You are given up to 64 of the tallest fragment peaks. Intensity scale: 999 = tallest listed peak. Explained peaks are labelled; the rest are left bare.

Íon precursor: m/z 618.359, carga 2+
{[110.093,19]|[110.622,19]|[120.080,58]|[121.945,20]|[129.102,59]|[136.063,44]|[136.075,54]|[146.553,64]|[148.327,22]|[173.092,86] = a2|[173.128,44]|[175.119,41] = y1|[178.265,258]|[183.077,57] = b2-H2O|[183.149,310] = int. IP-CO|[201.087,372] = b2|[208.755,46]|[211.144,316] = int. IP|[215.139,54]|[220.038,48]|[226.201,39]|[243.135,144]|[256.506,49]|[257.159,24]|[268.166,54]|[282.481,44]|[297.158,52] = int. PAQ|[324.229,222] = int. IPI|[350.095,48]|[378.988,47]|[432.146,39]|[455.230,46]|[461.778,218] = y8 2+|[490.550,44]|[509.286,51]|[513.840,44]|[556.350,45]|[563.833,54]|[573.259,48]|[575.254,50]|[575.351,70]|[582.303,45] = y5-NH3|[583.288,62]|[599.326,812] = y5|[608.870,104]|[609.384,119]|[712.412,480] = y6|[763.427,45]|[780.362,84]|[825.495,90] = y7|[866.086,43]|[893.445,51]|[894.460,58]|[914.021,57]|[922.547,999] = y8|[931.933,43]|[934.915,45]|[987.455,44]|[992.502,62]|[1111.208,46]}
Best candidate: EAIPILPAQQR
Conf.: high, 99%
Alternative assignments: none found
Mods: none; Chemical formula: C55H94N16O16; Theoretical neutral mass: 1234.7034 Da; Explained intensity: 61%; Bond coverage: 6 of 10; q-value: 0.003; Protein: Homologous recombination OB-fold protein (HROB, Q8N3J3); Position in protein: 181-191; Organism: Homo sapiens; Residues whose order the peaks leave open: E1-A2, P7-Q10

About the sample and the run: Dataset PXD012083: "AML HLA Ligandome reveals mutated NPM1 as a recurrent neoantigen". The sample is from Homo sapiens. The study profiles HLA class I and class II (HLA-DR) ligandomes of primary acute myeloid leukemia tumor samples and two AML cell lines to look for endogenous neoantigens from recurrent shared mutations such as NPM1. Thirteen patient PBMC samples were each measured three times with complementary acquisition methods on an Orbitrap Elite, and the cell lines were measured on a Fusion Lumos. Sample conditions: clinical group: acute myeloid leukemia; extract: HLA-bound peptides (immunoprecipitation). No enzymatic digestion preceded the measurement of these peptides. Fragmented by HCD.